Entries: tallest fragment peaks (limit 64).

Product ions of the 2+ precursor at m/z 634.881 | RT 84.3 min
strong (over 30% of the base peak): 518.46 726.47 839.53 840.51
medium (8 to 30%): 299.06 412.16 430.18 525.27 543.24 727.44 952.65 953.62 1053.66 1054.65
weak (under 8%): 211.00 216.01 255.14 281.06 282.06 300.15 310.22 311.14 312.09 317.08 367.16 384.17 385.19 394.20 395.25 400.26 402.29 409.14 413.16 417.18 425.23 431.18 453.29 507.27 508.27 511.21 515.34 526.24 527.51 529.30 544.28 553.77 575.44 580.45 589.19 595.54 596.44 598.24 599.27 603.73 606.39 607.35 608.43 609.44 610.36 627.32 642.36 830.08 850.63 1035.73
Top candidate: TNTIIVPLLER
Confidence: very high
Modified residues: none | Molecular formula: C57H101N15O17 | Calculated mass: 1267.7500 Da | Bond coverage: 6 of 10 | Protein: DNA-directed RNA polymerase subunit beta' (rpoC, Q5ZZS2) | Protein positions: 1033-1043 | Species: Mesomycoplasma hyopneumoniae | Stretches of unproven order: T1-N2, P7-L8, L9-R11
Fragment ions:
y7: 839.53
y6: 726.47
y7 isotope: 840.51
y9-H2O++: 518.46
y6 isotope: 727.44
b4-H2O: 412.16
y8: 952.65
b5-H2O: 525.27
b3-H2O: 299.06
y8 isotope: 953.62
y9: 1053.66
b4: 430.18
b5: 543.24
y9 isotope: 1054.65
b3: 317.08
b6: 642.36
b2: 216.01
y5-NH3: 610.36
b5 isotope: 544.28
y9++: 527.51
a5: 515.34
b4 isotope: 431.18
a4: 402.29
y5: 627.32
y9-H2O: 1035.73
y3: 417.18

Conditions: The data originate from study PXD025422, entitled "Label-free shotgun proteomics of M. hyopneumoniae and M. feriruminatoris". Species listed for the study: Mesomycoplasma hyopneumoniae 232 and Mycoplasma feriruminatoris. The sample: strain: 232; material: cells; medium: Hayflick medium without glucose with 0.5% sodium pyruvate; time: 48 h growth. Cleavage enzyme: trypsin. Acquisition details: instrument LTQ Orbitrap Velos, fragmentation CID. Fragment m/z values are accurate only to about 0.5.